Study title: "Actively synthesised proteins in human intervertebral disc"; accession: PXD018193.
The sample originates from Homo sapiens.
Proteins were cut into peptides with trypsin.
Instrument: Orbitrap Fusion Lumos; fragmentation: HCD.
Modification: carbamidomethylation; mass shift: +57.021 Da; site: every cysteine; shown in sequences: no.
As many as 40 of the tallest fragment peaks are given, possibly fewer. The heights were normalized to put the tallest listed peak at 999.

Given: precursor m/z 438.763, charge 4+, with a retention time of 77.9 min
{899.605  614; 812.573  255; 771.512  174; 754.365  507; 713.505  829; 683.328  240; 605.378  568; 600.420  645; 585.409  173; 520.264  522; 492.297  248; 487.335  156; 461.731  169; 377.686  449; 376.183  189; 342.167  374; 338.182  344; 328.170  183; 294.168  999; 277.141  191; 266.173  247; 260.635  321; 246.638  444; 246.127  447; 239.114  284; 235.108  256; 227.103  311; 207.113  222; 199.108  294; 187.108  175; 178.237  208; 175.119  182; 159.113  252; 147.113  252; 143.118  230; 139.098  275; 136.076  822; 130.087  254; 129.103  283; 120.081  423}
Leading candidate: RHPEYAVSVLLRLAK
Probability correct: 99%
Intensity explained: 67%
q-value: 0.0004
Taxon: Bos taurus
Neutral mass: 1751.023 Da
Residues whose order the peaks leave open: R1-H2, P3-E4, R12-A14
Peak assignments:
- y1-H2O, 129.103
- y1-NH3, 130.087
- immonium Y, 136.076
- y1, 147.113
- b3-H2O++, 187.108
- internal PE-CO, 199.108
- internal YA-CO, 207.113
- internal PE, 227.103
- internal YA, 235.108
- b4++, 260.635
- a2, 266.173
- b2-NH3, 277.141
- b2, 294.168
- b5++, 342.167
- b6++, 377.686
- b8-H2O++, 461.731
- y4, 487.335
- b4, 520.264
- y5, 600.420
- b5, 683.328
- y6, 713.505
- b6, 754.365
- y7, 812.573
- y8, 899.605